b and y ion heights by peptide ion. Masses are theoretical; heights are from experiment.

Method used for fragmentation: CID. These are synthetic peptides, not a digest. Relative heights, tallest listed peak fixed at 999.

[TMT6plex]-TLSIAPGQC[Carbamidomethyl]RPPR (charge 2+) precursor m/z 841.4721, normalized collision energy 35
272.172 39 y2
331.218 255 b1
369.224 274 y3
444.302 176 b2
484.248 20 y8^2
519.767 20 y9^2
525.326 20 y4
531.334 411 b3
576.309 20 y10^2
619.825 78 y11^2
644.418 470 b4
657.364 274 b10^2
676.367 98 y12^2
685.356 98 y5
705.890 39 b11^2
715.455 999 b5
754.416 215 b12^2
812.508 901 b6
813.415 137 y6
869.529 39 b7
870.436 39 y7
967.489 333 y8
997.588 98 b8
1038.526 157 y9
1151.610 98 y10
1157.619 78 b9
1238.642 59 y11
1313.720 411 b10
1351.726 59 y12
1507.825 118 b12

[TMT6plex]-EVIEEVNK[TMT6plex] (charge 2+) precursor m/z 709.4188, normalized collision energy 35
359.213 579 b1
359.718 118 y4^2
376.276 217 y1
458.281 624 b2
490.319 467 y2
571.365 506 b3
589.387 519 y3
700.408 999 b4
718.430 361 y4
829.450 657 b5
847.472 605 y5
928.519 348 b6
960.556 579 y6
1042.562 184 b7
1059.625 453 y7

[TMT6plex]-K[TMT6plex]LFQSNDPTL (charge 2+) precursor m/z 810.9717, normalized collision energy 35
330.202 20 y3
531.839 10 b5^2
587.428 20 b1
588.861 20 b6^2
646.304 999 y6
694.901 20 b8^2
745.424 80 b9^2
847.581 10 b3
975.639 20 b4
1176.714 10 b6
1291.741 50 b7

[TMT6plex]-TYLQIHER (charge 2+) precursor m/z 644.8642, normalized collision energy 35
304.162 134 y2
331.218 283 b1
398.227 15 y6^2
441.220 239 y3
479.759 239 y7^2
493.287 581 b6^2
494.281 373 b2
554.305 283 y4
557.808 760 b7^2
607.365 567 b3
682.363 343 y5
735.424 879 b4
795.447 373 y6
848.508 999 b5
958.510 701 y7
985.567 313 b6
1114.609 731 b7

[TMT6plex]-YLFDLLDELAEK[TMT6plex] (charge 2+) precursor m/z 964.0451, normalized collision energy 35
376.276 320 y1
393.234 130 b1
467.258 20 y6^2
505.318 130 y2
506.318 170 b2
523.800 40 y7^2
576.355 180 y3
653.386 120 b3
689.440 240 y4
711.390 30 y10^2
767.932 150 y11^2
768.413 999 b4
818.482 480 y5
881.497 220 b5
933.509 340 y6
994.581 130 b6
1046.593 220 y7
1109.608 579 b7
1159.677 779 y8
1238.651 160 b8
1274.704 200 y9
1351.735 130 b9
1421.773 260 y10
1422.772 160 b10
1534.857 150 y11
1551.814 200 b11

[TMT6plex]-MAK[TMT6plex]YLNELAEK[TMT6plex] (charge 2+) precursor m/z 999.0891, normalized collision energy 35
361.211 140 b1
376.276 999 y1
432.248 170 b2
505.318 659 y2
533.330 20 b5^2
576.355 699 y3
590.352 110 b6^2
604.840 20 y8^2
654.873 440 b7^2
689.440 749 y4
711.415 160 b8^2
746.934 250 b9^2
783.469 430 y9^2
789.506 879 b3
811.455 509 b10^2
818.482 739 y5
932.525 819 y6
952.569 699 b4
1045.609 629 y7
1065.653 529 b5
1179.696 519 b6
1208.672 829 y8
1308.739 859 b7
1421.823 619 b8
1492.860 500 b9
1565.930 130 y9
1621.902 769 b10
1636.967 210 y10

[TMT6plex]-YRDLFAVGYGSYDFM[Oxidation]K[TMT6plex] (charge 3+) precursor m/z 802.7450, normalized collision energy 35
332.684 190 b3^2
376.276 238 y1
462.761 48 b5^2
498.279 143 b6^2
523.311 95 y2
547.813 95 b7^2
576.324 238 b8^2
657.856 190 b9^2
664.362 95 b3
670.380 285 y3
686.367 143 b10^2
729.883 143 b11^2
741.860 48 y11^2
777.446 95 b4
785.406 380 y4
811.414 95 b12^2
868.928 999 b13^2
924.514 48 b5
929.450 48 y14^2
942.462 190 b14^2
948.470 95 y5
995.551 95 b6
1035.502 48 y6
1092.523 95 y7
1094.620 190 b7
1151.641 95 b8
1314.704 48 b9

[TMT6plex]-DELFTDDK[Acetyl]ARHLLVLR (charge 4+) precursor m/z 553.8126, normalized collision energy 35
175.119 20 y1
288.203 20 y2
345.197 30 b1
375.753 10 y6^2
383.252 120 y9^3
387.271 90 y3
421.595 160 y10^3
453.803 20 y7^2
459.937 80 y11^3
474.240 210 b2
488.251 50 b10^3
489.322 180 y8^2
493.619 450 y12^3
500.355 190 y4
533.937 130 b11^3
542.642 130 y13^3
571.632 40 b12^3
574.375 220 y9^2
580.337 20 y14^3
587.324 589 b3
609.326 20 b13^3
613.440 50 y5
618.303 20 b8^2
623.351 30 y15^3
631.888 370 y10^2
642.349 30 b14^3
653.822 10 b9^2
680.044 10 b15^3
689.402 719 y11^2
731.872 130 b10^2
734.392 260 b4
739.926 999 y12^2
750.498 40 y6
800.402 150 b11^2
813.460 180 y13^2
835.440 30 b5
856.944 10 b12^2
950.467 110 b6
1065.494 20 b7

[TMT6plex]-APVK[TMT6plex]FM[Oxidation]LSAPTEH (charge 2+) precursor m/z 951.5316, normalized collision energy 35
301.207 50 b1
377.690 20 y7^2
386.167 10 y3
483.220 230 y4
497.328 10 b3
554.257 100 y5
574.849 20 b6^2
631.391 40 b7^2
641.289 60 y6
674.907 70 b8^2
710.425 180 b9^2
754.373 30 y7
758.952 30 b10^2
801.432 130 y12^2
809.476 90 b11^2
854.586 70 b4
873.997 999 b12^2
901.408 40 y8
1001.655 60 b5
1048.477 30 y9
1148.690 50 b6
1261.774 80 b7
1348.806 90 b8
1405.735 10 y10
1419.843 270 b9
1601.856 60 y12
1746.986 50 b12